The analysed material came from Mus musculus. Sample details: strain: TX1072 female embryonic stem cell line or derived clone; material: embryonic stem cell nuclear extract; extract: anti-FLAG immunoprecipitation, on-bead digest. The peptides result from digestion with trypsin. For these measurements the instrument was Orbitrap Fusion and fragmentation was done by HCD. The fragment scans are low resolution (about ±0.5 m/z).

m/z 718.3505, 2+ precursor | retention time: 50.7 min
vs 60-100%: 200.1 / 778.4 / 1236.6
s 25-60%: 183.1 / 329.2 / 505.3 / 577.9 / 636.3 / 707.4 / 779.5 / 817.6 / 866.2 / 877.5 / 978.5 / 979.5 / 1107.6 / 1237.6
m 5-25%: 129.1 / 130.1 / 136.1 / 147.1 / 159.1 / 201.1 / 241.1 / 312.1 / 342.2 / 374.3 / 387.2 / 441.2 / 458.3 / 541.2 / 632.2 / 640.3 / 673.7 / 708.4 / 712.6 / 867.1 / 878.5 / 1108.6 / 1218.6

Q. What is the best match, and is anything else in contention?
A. AQEETVAAMMNIK
ID confidence: very high, 99%

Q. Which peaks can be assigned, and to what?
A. {"147.1": "y1", "374.3": "y3", "505.3": "y4", "636.3": "y5", "707.4": "y6", "778.4": "y7", "877.5": "y8", "978.5": "y9", "1107.6": "y10", "1236.6": "y11", "200.1": "b2", "329.2": "b3", "458.3": "b4", "129.1": "y1-H2O", "1218.6": "y11-H2O", "183.1": "b2-NH3", "312.1": "b3-NH3", "441.2": "b4-NH3", "541.2": "b5-H2O", "640.3": "b6-H2O", "708.4": "y6+i", "779.5": "y7+i", "878.5": "y8+i", "979.5": "y9+i", "1108.6": "y10+i", "1237.6": "y11+i"}